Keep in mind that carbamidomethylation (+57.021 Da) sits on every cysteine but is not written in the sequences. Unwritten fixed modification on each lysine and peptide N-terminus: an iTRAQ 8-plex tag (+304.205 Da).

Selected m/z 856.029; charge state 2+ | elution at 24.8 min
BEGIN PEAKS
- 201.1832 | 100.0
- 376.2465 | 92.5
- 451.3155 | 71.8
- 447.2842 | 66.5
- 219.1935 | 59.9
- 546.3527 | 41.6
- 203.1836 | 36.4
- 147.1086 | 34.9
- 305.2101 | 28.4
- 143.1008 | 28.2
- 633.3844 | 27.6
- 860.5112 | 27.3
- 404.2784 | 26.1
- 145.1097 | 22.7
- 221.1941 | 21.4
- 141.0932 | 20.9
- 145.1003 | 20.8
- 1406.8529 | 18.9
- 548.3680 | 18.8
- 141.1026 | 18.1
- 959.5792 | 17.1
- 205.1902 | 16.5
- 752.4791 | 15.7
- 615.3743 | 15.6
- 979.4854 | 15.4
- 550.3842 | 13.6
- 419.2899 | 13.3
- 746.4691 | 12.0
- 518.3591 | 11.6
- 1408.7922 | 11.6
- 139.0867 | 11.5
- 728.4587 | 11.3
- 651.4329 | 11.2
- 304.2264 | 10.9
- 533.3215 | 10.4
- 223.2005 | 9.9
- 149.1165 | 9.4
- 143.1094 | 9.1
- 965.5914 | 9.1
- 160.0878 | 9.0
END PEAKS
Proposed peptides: {"AAVSINVTTVK": "confident, 99%"}
Modifications: only the fixed ones; Molecular formula: C62[13C]14H135N19[15N]2O22; Explained intensity: 47%; Cleavages seen: 10 of 10; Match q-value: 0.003; Taxon: Microcystis aeruginosa; Order not fixed by the main ion series: none
Peak identities:
451.3155 → y1
550.3842 → y2
651.4329 → y3
752.4791 → y4
965.5914 → y6
376.2465 → b1
447.2842 → b2
546.3527 → b3
633.3844 → b4
746.4691 → b5
860.5112 → b6
959.5792 → b7
615.3743 → b4-H2O
728.4587 → b5-H2O
419.2899 → a2
518.3591 → a3
305.2101 → cleaved tag

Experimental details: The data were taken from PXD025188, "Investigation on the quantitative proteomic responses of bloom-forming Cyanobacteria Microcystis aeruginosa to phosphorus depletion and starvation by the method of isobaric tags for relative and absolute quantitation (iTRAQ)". The sample originates from Microcystis aeruginosa. Sample details: strain: FACHB-905; material: cells; medium: BG-11 with varied phosphorus; time: 7 days; mixed conditions: phosphorus 5.4 mg/L (2 replicates), 0.054 mg/L (3 replicates), 0 mg/L (3 replicates); fraction: SCX fraction 5. Proteolysis was carried out with trypsin. Note that the data were acquired on Q Exactive HF with HCD fragmentation.